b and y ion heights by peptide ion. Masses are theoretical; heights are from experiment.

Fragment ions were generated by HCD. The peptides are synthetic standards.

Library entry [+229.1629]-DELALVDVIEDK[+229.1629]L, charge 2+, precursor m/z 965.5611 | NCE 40
[345.197,509] <b1>
[474.240,929] <b2>
[489.360,749] <y2>
[587.324,669] <b3>
[604.387,140] <y3>
[658.361,999] <b4>
[733.429,170] <y4>
[771.445,519] <b5>
[846.513,130] <y5>
[870.513,130] <b6>
[945.582,120] <y6>
[985.540,509] <b7>
[1060.609,100] <y7>
[1084.609,70] <b8>
[1159.677,70] <y8>

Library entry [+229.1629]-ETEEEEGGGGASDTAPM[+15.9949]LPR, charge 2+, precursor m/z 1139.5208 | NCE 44
[175.119,506] <y1>
[272.172,688] <y2>
[359.213,999] <b1>
[385.256,260] <y3>
[460.260,493] <b2>
[589.303,700] <b3>
[718.346,726] <b4>
[801.429,39] <y7>
[847.388,584] <b5>
[976.431,389] <b6>
[1033.452,246] <b7>
[1090.474,156] <b8>
[1147.495,156] <b9>
[1204.517,246] <b10>
[1275.554,117] <b11>
[1362.586,52] <b12>
[1477.613,143] <b13>
[1578.661,39] <b14>

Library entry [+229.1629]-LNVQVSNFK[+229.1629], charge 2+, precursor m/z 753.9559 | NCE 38
[343.254,749] <b1>
[376.276,575] <y1>
[457.297,999] <b2>
[523.344,325] <y2>
[556.366,475] <b3>
[637.387,250] <y3>
[684.424,899] <b4>
[724.419,699] <y4>
[783.493,350] <b5>
[823.488,400] <y5>
[870.525,175] <b6>
[951.546,325] <y6>
[984.568,150] <b7>
[1050.615,125] <y7>
[1131.636,75] <b8>
[1164.657,250] <y8>

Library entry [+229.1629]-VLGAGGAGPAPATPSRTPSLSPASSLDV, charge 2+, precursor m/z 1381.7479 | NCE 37
[329.239,999] <b1>
[442.323,470] <b2>
[499.344,490] <b3>
[570.381,420] <b4>
[627.403,270] <b5>
[684.424,490] <b6>
[688.351,180] <y7>
[755.461,509] <b7>
[812.483,509] <b8>
[845.976,70] <b17++>
[938.018,70] <b19++>
[980.573,380] <b10>
[994.560,100] <b20++>
[1038.076,160] <b21++>
[1072.552,80] <y11>
[1122.121,80] <b23++>
[1148.662,130] <b12>
[1165.637,80] <b24++>
[1209.153,100] <b25++>
[1249.710,120] <b13>
[1323.208,220] <b27++>
[1513.786,100] <y15>
[1782.923,50] <y18>

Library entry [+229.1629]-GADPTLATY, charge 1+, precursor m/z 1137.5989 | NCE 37
[283.129,10] <y2>
[287.192,110] <b1>
[358.229,110] <b2>
[473.256,999] <b3>
[570.308,40] <b4>
[671.356,150] <b5>
[784.440,90] <b6>
[855.477,40] <b7>

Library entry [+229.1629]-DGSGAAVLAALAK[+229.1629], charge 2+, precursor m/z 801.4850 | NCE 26
[345.197,999] <b1>
[376.276,170] <y1>
[402.219,30] <b2>
[447.313,140] <y2>
[489.251,30] <b3>
[560.397,70] <y3>
[617.309,50] <b5>
[631.434,60] <y4>
[688.346,50] <b6>
[702.471,90] <y5>
[787.415,90] <b7>
[815.555,80] <y6>
[900.499,60] <b8>
[971.536,40] <b9>
[985.661,30] <y8>
[1042.573,40] <b10>
[1155.657,50] <b11>
[1257.773,310] <y12>

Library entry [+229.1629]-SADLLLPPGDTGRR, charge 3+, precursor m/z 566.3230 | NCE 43
[175.119,250] <y1>
[245.148,130] <y4++>
[302.662,10] <y5++>
[317.202,40] <b1>
[331.172,20] <y6++>
[331.220,10] <y2>
[379.699,270] <y7++>
[388.239,50] <b2>
[428.225,140] <y8++>
[489.289,90] <y4>
[503.266,999] <b3>
[616.350,739] <b4>
[661.338,20] <y6>
[729.434,340] <b5>
[758.390,70] <y7>
[842.518,30] <b6>
[855.443,40] <y8>

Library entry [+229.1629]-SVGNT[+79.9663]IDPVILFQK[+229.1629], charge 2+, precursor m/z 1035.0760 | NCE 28
[317.202,200] <b1>
[376.276,410] <y1>
[416.271,260] <b2>
[473.292,90] <b3>
[504.334,250] <y2>
[587.335,200] <b4>
[651.403,260] <y3>
[764.487,280] <y4>
[768.349,50] <b5>
[877.571,130] <y5>
[881.433,50] <b6>
[996.460,609] <b7>
[1073.692,999] <y7>
[1188.719,270] <y8>
[1301.803,280] <y9>
[1305.665,50] <b10>
[1418.749,40] <b11>
[1596.860,60] <y11>

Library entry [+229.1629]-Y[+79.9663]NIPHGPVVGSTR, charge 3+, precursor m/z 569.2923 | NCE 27
[175.119,60] <y1>
[358.208,80] <y7++>
[363.199,10] <y3>
[386.719,50] <y8++>
[420.220,140] <y4>
[455.249,100] <y9++>
[467.723,999] <b5++>
[496.234,829] <b6++>
[503.775,330] <y10++>
[519.289,160] <y5>
[544.760,20] <b7++>
[560.317,30] <y11++>
[587.243,100] <b2>
[594.294,150] <b8++>
[618.357,60] <y6>
[643.828,80] <b9++>
[672.339,130] <b10++>
[700.327,609] <b3>
[715.410,500] <y7>
[772.431,749] <y8>
[797.380,40] <b4>
[909.490,100] <y9>
[934.439,60] <b5>
[991.460,30] <b6>
[1006.543,20] <y10>

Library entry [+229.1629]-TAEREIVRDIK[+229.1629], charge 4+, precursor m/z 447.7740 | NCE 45
[287.190,60] <y5+++>
[331.218,480] <b1>
[344.203,260] <b4++>
[376.276,999] <y1>
[380.748,50] <y4++>
[395.570,50] <b8+++>
[402.255,519] <b2>
[408.724,529] <b5++>
[419.933,60] <y8+++>
[430.282,160] <y5++>
[433.912,180] <b9+++>
[465.266,290] <b6++>
[471.607,20] <b10+++>
[486.626,20] <y10+++>
[486.824,210] <y6++>
[489.360,390] <y2>
[514.801,180] <b7++>
[531.298,310] <b3>
[551.345,200] <y7++>
[604.387,190] <y3>
[650.365,30] <b9++>
[687.399,20] <b4>
[706.907,20] <b10++>
[929.525,30] <b6>

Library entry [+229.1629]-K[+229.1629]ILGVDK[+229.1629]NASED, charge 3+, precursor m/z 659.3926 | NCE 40
[134.045,80] <y1>
[263.087,20] <y2>
[294.218,789] <b1++>
[350.119,30] <y3>
[350.760,739] <b2++>
[407.302,589] <b3++>
[435.812,609] <b4++>
[485.347,160] <b5++>
[542.860,999] <b6++>
[587.428,370] <b1>
[721.489,140] <b7++>
[778.511,150] <b8++>
[813.596,140] <b3>
[814.029,40] <b9++>
[857.545,30] <b10++>
[870.618,100] <b4>
[892.457,370] <y6>
[969.686,50] <b5>
[1007.484,170] <y7>
[1084.713,200] <b6>
[1106.553,50] <y8>
[1163.574,220] <y9>
[1276.658,110] <y10>
[1389.742,60] <y11>

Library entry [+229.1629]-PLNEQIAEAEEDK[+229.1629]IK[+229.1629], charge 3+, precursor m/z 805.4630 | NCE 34
[376.276,410] <y1>
[423.812,999] <y3++>
[440.307,180] <b2>
[481.326,170] <y4++>
[489.360,150] <y2>
[545.847,180] <y5++>
[554.350,120] <b3>
[610.369,60] <y6++>
[645.887,260] <y7++>
[683.393,170] <b4>
[710.408,60] <y8++>
[745.927,140] <y9++>
[802.469,100] <y10++>
[811.451,270] <b5>
[846.618,110] <y3>
[866.498,70] <y11++>
[924.535,110] <b6>
[931.020,50] <y12++>
[961.645,50] <y4>
[963.515,110] <b13++>
[988.041,100] <y13++>
[995.572,60] <b7>
[1020.057,100] <b14++>
[1044.583,20] <y14++>
[1090.687,50] <y5>
[1124.615,90] <b8>
[1195.652,30] <b9>
[1219.730,30] <y6>
[1290.767,50] <y7>
[1324.695,30] <b10>
[1419.810,30] <y8>
[1453.737,30] <b11>
[1490.847,40] <y9>
[1568.764,60] <b12>

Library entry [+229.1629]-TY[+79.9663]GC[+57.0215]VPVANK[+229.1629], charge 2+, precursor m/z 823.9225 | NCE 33
[331.218,130] <b1>
[376.276,340] <y1>
[490.319,240] <y2>
[561.356,370] <y3>
[574.248,80] <b2>
[631.269,50] <b3>
[757.477,999] <y5>
[856.545,100] <y6>
[890.368,599] <b5>
[1016.576,50] <y7>
[1073.598,60] <y8>
[1086.489,180] <b7>
[1157.526,100] <b8>
[1271.569,100] <b9>
[1316.627,50] <y9>